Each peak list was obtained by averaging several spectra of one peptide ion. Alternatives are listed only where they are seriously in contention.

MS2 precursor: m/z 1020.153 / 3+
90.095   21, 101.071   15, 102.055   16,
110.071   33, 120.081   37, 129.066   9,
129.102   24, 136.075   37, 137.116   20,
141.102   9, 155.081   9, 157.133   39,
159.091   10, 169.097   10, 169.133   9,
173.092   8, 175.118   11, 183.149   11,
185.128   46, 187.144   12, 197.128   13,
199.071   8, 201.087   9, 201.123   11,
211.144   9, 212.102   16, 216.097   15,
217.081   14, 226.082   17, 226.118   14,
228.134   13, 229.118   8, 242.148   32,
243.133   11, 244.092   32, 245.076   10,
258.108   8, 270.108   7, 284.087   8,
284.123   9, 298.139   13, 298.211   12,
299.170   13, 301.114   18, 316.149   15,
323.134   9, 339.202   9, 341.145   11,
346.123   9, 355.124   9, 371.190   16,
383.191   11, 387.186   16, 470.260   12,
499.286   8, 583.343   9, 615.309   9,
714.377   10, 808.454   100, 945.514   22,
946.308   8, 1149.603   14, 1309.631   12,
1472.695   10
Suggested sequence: ALNEGATITDEASALEYC(+57.02)GFHPQLVEGR(+10.01)
Estimated confidence: fairly high
Modifications: carbamidomethylation on C18 and a heavy SILAC label on R28; Elemental formula: C125[13C]6H202N32[15N]4O46S; Monoisotopic mass: 3057.4377 Da; Backbone bonds with an ion: 11 of 27; Protein match: 2-C-methyl-D-erythritol 4-phosphate cytidylyltransferase (ispD, Q46893)
Fragment annotation:
mz,ion
101.071,imm Q
102.055,imm E
110.071,imm H
120.081,imm F
129.066,internal GA
136.075,imm Y
155.081,internal AT-H2O
157.133,a2
173.092,internal AT
185.128,b2
199.071,internal TD-H2O
201.087,internal EA
201.123,internal VE-CO
216.097,internal NE-CO
217.081,internal TD
226.082,internal NE-H2O
226.118,internal PQ
228.134,internal LN
229.118,internal VE
242.148,y2
243.133,internal LE
244.092,internal NE
245.076,internal DE
258.108,internal EGA
299.170,b3
301.114,internal NEG
339.202,internal PQL
346.123,internal TDE
371.190,y3
470.260,y4
583.343,y5
808.454,y7
945.514,y8
1149.603,y10
1309.631,y11
1472.695,y12

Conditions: Organism(s): Escherichia coli. Spectra were acquired by HCD fragmentation.